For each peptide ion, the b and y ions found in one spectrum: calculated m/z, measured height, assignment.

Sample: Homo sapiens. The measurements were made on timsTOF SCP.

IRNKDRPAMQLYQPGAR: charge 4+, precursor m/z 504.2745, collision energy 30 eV
[270.192] 279 "b2"
[303.178] 430 "y3"
[384.235] 210 "b3"
[392.233] 387 "b6^2+"
[400.230] 999 "y4"
[476.278] 510 "b8^2+"
[512.330] 140 "b4"
[528.289] 435 "y5"
[541.798] 537 "b9^2+"
[605.827] 322 "b10^2+"
[627.357] 48 "b5"
[662.369] 580 "b11^2+"
[691.352] 177 "y6"
[743.901] 204 "b12^2+"
[807.930] 370 "b13^2+"

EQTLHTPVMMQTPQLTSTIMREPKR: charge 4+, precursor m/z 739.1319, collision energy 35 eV
[400.267] 317 "y3"
[453.738] 495 "b8^2+"
[519.258] 560 "b9^2+"
[609.835] 894 "y10^2+"
[666.377] 341 "y11^2+"
[699.331] 690 "b12^2+"
[710.347] 341 "b6"
[730.406] 162 "y12^2+"
[778.932] 162 "y13^2+"
[811.887] 366 "b14^2+"
[829.456] 520 "y14^2+"
[893.486] 999 "y15^2+"
[906.468] 463 "b8"
[1037.508] 244 "b9"
[1122.587] 439 "y19^2+"

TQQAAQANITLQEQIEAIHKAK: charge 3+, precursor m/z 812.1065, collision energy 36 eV
[230.114] 552 "b2"
[346.245] 337 "y3"
[358.172] 999 "b3"
[398.737] 451 "y7^2+"
[429.209] 738 "b4"
[483.304] 417 "y4"
[500.246] 346 "b5"
[583.830] 295 "y10^2+"
[596.388] 325 "y5"
[628.305] 325 "b6"
[647.859] 253 "y11^2+"
[667.425] 312 "y6"
[699.342] 447 "b7"
[704.401] 228 "y12^2+"
[754.925] 350 "y13^2+"
[796.468] 312 "y7"
[811.467] 287 "y14^2+"
[813.385] 152 "b8"
[868.489] 308 "y15^2+"
[904.007] 717 "y16^2+"
[909.552] 177 "y8"
[926.469] 139 "b9"
[968.037] 493 "y17^2+"
[1003.555] 232 "y18^2+"
[1027.517] 219 "b10"
[1037.610] 223 "y9"
[1039.074] 329 "y19^2+"
[1103.103] 362 "y20^2+"
[1140.601] 38 "b11"
[1166.653] 148 "y10"
[1294.711] 42 "y11"
[1407.795] 173 "y12"
[1508.843] 89 "y13"